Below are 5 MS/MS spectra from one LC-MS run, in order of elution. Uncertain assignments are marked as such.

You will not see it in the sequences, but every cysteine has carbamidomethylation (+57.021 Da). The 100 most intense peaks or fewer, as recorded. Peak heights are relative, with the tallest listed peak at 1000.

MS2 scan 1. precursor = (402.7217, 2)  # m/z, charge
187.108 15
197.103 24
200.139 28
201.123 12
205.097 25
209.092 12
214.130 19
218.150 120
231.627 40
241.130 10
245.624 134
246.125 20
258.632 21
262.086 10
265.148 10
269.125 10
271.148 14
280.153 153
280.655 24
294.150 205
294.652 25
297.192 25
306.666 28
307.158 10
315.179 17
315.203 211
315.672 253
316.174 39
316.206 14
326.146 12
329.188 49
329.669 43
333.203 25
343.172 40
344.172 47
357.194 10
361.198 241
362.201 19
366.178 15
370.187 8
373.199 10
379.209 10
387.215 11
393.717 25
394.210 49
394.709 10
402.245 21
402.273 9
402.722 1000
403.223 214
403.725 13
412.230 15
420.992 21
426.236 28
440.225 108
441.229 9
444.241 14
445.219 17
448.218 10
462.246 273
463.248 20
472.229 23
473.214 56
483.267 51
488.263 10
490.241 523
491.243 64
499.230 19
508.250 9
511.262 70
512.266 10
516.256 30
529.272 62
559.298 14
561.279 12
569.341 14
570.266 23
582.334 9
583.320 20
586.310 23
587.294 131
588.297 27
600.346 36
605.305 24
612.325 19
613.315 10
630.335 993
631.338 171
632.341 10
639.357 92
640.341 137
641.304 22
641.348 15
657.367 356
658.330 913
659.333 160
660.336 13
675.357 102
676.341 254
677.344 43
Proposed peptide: unassigned

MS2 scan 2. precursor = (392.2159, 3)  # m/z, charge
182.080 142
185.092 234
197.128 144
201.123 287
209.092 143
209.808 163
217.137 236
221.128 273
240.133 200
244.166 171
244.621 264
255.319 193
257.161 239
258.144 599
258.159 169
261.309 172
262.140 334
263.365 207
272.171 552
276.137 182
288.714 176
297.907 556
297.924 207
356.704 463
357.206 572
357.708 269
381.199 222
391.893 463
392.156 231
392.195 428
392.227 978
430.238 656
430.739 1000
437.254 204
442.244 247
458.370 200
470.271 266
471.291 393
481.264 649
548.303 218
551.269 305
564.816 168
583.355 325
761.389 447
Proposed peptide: not identified

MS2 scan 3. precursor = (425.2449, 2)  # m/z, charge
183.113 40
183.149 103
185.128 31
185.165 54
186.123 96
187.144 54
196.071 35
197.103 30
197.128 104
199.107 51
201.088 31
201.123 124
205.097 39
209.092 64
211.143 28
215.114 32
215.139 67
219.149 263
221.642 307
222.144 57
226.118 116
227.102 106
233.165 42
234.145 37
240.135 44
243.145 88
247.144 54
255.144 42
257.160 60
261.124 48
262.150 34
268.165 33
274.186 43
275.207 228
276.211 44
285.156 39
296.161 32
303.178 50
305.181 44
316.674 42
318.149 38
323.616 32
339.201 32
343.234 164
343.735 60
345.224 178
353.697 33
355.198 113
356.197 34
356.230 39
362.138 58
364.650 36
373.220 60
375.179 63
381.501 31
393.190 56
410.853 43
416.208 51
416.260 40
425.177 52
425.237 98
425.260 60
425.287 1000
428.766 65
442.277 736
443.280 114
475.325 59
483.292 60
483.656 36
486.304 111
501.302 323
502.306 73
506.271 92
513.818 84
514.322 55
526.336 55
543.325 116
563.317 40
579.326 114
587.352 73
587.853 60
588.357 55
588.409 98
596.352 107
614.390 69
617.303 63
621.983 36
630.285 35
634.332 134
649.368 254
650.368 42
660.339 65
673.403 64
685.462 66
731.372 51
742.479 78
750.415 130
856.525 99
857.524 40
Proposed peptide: VTYLTPR, probability 0.75 or something else, probability 0.25
Annotated peaks: [(183.113, "b2-18"), (201.123, "b2"), (255.144, "y2-17"), (316.674, "y5-17^2"), (356.197, "y3-17"), (373.220, "y3"), (486.304, "y4"), (649.368, "y5"), (650.368, "y5 iso1"), (750.415, "y6")]

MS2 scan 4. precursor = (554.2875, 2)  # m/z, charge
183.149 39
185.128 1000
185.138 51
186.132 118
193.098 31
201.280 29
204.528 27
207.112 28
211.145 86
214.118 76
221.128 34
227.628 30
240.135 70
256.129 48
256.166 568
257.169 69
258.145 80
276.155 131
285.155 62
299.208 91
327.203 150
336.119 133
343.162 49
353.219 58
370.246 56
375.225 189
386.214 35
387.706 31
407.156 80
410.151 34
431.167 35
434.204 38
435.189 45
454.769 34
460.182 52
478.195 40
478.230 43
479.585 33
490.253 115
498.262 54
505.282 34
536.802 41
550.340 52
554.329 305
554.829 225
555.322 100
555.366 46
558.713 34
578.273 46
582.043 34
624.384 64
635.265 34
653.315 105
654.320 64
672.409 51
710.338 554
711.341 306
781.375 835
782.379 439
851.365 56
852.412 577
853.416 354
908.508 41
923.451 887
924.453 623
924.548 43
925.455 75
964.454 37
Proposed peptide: unknown

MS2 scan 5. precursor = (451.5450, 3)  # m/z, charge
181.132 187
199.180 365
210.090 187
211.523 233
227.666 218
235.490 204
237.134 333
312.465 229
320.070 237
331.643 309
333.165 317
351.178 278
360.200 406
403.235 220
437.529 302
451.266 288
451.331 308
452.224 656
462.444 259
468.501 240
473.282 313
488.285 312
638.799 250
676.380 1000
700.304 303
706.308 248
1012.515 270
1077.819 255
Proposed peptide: unassigned

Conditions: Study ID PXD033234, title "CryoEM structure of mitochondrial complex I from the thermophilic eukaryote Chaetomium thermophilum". organism=Thermochaetoides thermophila. Enzyme used for proteolysis: trypsin. Fragmentation: HCD; instrument: Orbitrap Fusion Lumos.